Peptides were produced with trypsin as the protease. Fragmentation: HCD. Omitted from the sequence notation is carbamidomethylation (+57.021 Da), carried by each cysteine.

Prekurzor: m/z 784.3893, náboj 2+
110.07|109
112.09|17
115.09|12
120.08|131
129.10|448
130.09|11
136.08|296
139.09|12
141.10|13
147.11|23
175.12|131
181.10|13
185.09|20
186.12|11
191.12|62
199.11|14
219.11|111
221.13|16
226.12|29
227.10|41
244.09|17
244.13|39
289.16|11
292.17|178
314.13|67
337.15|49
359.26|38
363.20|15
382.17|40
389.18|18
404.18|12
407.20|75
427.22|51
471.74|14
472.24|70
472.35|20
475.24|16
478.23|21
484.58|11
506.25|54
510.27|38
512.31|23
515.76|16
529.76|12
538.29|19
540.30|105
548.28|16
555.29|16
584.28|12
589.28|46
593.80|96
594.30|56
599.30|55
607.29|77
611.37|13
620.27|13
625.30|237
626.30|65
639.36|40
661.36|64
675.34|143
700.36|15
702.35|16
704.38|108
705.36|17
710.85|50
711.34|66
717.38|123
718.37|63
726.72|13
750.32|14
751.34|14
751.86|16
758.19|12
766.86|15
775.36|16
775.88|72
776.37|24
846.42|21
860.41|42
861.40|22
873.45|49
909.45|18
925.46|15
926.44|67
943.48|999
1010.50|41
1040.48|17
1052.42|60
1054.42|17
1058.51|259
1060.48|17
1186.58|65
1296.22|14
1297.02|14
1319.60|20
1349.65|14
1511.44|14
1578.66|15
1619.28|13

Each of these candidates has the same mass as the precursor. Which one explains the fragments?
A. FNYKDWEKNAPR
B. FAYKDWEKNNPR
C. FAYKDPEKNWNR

Answer: C

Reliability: 99%
Ions assigned:
112.09: imm. R-NH3
120.08: imm. F
136.08: imm. Y
175.12: y1
191.12: a2
199.11: internal-PE-CO
219.11: b2
227.10: internal-PE
244.13: internal-KD
289.16: y2
292.17: internal-YK
363.20: internal-AYK
382.17: b3
472.24: y7^2
475.24: y3
510.27: b4
529.76: y8^2
589.28: y4
593.80: y9^2
607.29: b5-H2O
625.30: b5
675.34: y10^2
700.36: y5-NH3
702.35: y11-NH3^2
710.85: y11^2
711.34: y11^2 isotope
717.38: y5
775.88: p-NH3^2
846.42: y6
925.46: y7-H2O
926.44: y7-NH3
943.48: y7
1040.48: y8-H2O
1058.51: y8
1186.58: y9
1349.65: y10